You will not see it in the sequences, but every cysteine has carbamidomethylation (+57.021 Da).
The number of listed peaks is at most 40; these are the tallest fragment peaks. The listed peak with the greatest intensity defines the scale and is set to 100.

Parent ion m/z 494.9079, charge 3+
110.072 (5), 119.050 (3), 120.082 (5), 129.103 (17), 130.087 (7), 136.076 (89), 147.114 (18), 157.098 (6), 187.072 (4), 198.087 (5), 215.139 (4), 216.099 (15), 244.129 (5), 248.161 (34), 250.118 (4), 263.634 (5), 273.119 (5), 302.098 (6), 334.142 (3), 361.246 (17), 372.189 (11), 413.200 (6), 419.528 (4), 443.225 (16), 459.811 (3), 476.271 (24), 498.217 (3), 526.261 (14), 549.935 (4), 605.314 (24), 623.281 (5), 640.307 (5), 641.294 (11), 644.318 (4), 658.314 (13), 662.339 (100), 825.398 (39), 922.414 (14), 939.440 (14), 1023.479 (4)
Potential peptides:
  VGSQATNYGEDLTK, 99%
Mods: none
Chemical formula: C62H99N17O25
Precursor mass error: +1.4 ppm
Intensity explained: 92%
Species: Homo sapiens
Residues whose order the peaks leave open: V1-G2
Peak identities: {"129.103": "a2", "130.087": "y1-NH3", "136.076": "imm(Y)", "147.114": "y1", "157.098": "b2", "187.072": "int. GE", "198.087": "int. SQ-H2O", "215.139": "int. LT", "216.099": "int. SQ", "244.129": "b3", "248.161": "y2", "273.119": "int. GSQ", "302.098": "int. GED", "361.246": "y3", "372.189": "b4", "413.200": "y7++", "443.225": "b5", "476.271": "y4", "526.261": "b6-H2O", "605.314": "y5", "640.307": "b7-H2O", "641.294": "b7-NH3", "644.318": "y6-H2O", "658.314": "b7", "662.339": "y6", "825.398": "y7", "922.414": "y8-NH3", "939.440": "y8", "1023.479": "y9-NH3"}

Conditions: Species of origin: Homo sapiens. Fragmentation method: HCD.